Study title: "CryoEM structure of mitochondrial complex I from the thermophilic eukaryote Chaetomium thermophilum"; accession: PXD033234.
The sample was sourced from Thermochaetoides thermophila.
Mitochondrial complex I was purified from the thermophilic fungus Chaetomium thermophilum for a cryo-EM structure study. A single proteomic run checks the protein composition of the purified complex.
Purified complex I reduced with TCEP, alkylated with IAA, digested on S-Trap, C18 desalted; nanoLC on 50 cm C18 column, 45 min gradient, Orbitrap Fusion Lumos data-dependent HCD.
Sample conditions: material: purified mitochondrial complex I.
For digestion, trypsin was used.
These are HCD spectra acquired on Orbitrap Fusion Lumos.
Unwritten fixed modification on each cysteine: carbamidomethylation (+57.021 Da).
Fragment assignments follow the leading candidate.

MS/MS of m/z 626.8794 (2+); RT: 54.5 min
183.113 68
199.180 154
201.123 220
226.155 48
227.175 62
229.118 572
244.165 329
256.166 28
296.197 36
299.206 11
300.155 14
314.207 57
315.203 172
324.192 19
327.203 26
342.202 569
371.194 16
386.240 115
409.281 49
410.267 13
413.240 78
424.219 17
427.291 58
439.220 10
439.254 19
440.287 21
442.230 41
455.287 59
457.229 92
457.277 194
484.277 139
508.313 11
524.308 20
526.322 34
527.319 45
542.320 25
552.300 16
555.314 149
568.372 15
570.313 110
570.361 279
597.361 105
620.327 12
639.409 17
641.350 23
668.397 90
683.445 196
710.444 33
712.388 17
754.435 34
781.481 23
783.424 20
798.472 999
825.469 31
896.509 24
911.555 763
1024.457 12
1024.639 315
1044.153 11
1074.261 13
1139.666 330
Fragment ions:
internal II-CO: 199.18
a2+: 201.12
y2-H2O+: 226.16
internal II: 227.18
b2+: 229.12
y2+: 244.17
internal LAA: 256.17
a3+: 314.21
y3+: 315.20
b3-H2O+: 324.19
internal LAAA: 327.20
b3+: 342.20
y4+: 386.24
internal DILA: 413.24
a4+: 427.29
b4+: 455.29
internal DIID: 457.23
y5+: 457.28
a5+: 542.32
b5-H2O+: 552.30
b5+: 570.31
y6+: 570.36
y7+: 683.45
y8+: 798.47
y9+: 911.56
y10+: 1024.64
y11+: 1139.67
Candidate: IDIIDILAAAPK, 99%
Mods: none
Calculated monoisotopic mass: 1251.7438 Da
Error: +0.3 ppm
From protein: Pyruvate dehydrogenase complex protein X component, mitochondrial (CTHT_0025050, G0S5Q0)
Position in protein: 376-387
Protein's organism: Chaetomium thermophilum
Measured neutral mass: 1251.744 Da